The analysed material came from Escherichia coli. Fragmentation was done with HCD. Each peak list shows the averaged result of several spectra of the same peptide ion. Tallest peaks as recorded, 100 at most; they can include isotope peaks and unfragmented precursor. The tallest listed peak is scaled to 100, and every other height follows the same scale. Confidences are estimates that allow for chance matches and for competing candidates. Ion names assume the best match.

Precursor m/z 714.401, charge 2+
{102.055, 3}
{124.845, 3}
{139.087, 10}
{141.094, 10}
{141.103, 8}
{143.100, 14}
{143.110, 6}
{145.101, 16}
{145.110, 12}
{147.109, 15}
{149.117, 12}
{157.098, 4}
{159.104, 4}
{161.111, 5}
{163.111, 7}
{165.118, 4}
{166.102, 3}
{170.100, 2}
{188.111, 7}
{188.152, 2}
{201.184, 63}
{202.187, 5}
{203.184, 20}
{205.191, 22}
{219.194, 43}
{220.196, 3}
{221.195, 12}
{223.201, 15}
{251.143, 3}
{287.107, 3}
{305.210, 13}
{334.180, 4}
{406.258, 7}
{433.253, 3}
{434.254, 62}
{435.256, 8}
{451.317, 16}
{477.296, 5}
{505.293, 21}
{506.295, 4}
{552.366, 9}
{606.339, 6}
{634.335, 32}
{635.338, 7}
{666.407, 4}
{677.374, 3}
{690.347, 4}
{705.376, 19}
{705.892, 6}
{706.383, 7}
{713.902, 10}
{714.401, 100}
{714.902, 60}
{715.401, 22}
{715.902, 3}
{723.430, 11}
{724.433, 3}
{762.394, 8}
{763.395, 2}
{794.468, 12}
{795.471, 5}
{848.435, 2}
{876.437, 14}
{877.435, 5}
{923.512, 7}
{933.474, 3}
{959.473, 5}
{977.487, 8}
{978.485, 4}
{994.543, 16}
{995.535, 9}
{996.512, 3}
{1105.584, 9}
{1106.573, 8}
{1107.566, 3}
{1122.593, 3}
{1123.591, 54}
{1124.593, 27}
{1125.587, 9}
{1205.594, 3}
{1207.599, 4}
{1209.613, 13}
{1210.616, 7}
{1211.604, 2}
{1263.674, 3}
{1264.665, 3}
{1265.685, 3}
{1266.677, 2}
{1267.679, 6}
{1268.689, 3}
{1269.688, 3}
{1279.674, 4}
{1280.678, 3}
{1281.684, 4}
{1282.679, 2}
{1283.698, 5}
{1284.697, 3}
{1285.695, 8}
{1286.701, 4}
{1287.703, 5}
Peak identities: 451.317 = y1 +K[iTRAQ8plex], 552.366 = y2 +T, 666.407 = y3 +N, 723.430 = y4 +G, 794.468 = y5 +A, 923.512 = y6 +E, 994.543 = y7 +A, 434.254 = b1 +[iTRAQ8plex]-E, 505.293 = b2 +A, 634.335 = b3 +E, 705.376 = b4 +A, 762.394 = b5 +G, 876.437 = b6 +N, 977.487 = b7 +T, 959.473 = b7-H2O, 406.258 = a1, 477.296 = a2, 606.339 = a3, 677.374 = a4, 848.435 = a6, 705.892 = p-NH3^2, 714.401 = p^2, 102.055 = Imm-E, 305.210 = whole tag, 435.256 = b1 M+1, 506.295 = b2 M+1, 635.338 = b3 M+1, 706.383 = p-NH3^2 M+1, 714.902 = p^2 M+1, 715.401 = p^2 M+2, 715.902 = p^2 M+3, 724.433 = y4 M+1, 763.395 = b5 M+1, 795.471 = y5 M+1, 877.435 = b6 M+1, 978.485 = b7 M+1, 995.535 = y7 M+1
Call: [iTRAQ8plex]-EAEAGNTK[iTRAQ8plex]
Confidence in the match: 0.99
Modifications: an iTRAQ 8-plex tag on the N-terminus and an iTRAQ 8-plex tag on K8
Chemical formula: C46[13C]14H102N16[15N]2O21
Calculated mass: 1426.7877 Da
Backbone bonds with an ion: 7 of 7
Source protein: Adenylate kinase (adk, P69441)
Protein positions: 185-192
Organism: Escherichia coli
Stretches of unproven order: none